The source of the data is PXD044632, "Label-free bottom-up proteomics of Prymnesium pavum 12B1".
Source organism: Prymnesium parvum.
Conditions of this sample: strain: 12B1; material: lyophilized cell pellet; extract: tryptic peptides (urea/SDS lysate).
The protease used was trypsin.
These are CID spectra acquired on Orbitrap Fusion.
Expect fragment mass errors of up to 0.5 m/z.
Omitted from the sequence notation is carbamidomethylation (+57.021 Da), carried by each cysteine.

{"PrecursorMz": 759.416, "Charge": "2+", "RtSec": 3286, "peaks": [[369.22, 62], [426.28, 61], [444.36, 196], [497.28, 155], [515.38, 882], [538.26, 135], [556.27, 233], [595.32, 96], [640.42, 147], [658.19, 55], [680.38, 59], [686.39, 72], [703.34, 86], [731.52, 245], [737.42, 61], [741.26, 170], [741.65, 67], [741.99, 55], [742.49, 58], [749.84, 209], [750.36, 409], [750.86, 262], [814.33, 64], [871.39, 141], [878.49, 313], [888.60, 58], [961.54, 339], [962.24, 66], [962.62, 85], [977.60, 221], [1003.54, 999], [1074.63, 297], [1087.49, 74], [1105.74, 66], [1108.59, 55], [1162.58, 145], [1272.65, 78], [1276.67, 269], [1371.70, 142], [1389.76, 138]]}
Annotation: 444.36 y4; 515.38 y5; 731.52 y7; 878.49 y8; 977.60 y9; 1105.74 y10; 1162.58 y11; 1276.67 y12; 1389.76 y13; 640.42 b6; 888.60 b8; 1003.54 b9; 1074.63 b10; 1272.65 b12; 1371.70 b13; 426.28 y4-H2O; 497.28 y5-H2O; 1087.49 y10-H2O; 871.39 b8-NH3; 750.36 p-H2O^2
Suggested sequence: KLNGQVFTDAPTVK [99%]
Matched intensity: 69%; Bonds covered: 12 of 13; Taxon: Prymnesium parvum; Measured neutral mass: 1516.817 Da; Stretches of unproven order: P11-T12